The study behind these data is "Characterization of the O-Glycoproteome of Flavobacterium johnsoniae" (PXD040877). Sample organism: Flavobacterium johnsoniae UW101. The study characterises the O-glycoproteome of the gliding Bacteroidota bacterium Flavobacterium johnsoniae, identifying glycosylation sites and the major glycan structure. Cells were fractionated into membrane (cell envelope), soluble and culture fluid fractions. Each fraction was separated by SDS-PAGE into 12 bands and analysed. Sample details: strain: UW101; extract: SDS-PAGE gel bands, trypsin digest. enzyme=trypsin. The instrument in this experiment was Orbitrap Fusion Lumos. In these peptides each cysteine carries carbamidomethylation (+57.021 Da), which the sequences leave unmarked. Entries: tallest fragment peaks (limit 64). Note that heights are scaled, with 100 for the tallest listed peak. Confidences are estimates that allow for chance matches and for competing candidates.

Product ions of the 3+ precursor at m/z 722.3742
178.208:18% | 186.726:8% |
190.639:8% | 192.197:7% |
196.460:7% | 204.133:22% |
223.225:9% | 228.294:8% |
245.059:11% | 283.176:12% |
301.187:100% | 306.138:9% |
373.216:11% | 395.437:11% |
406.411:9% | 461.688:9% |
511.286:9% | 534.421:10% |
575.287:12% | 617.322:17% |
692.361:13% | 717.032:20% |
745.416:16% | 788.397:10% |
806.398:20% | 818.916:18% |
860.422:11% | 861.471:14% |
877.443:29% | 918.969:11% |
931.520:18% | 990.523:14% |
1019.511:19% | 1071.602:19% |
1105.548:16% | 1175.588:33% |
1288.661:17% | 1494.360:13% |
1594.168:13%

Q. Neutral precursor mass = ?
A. 2164.101 Da, obtained as 3 × (m/z − 1.00728).

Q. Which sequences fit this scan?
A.
#1 KAESLYNALDESVKNTTPGK | 99%

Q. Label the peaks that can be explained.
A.
204.133  y2+
301.187  y3+
617.322  y6+
745.416  y7+
373.216  y7++
931.520  y9+
1175.588  y11+
1288.661  y12+
818.916  y15++
918.969  y17++
692.361  b6+
806.398  b7+
877.443  b8+
990.523  b9+
1105.548  b10+
283.176  y3-H2O+
511.286  b5-H2O+
788.397  b7-H2O+
860.422  b8-NH3+

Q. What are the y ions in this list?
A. y2, y3, y6, y7, y9, y11, y12, y15 and y17.

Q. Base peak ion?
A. m/z: 301.187 | Ion: y3+ | Description: the last 3 residues (PGK), charge 1+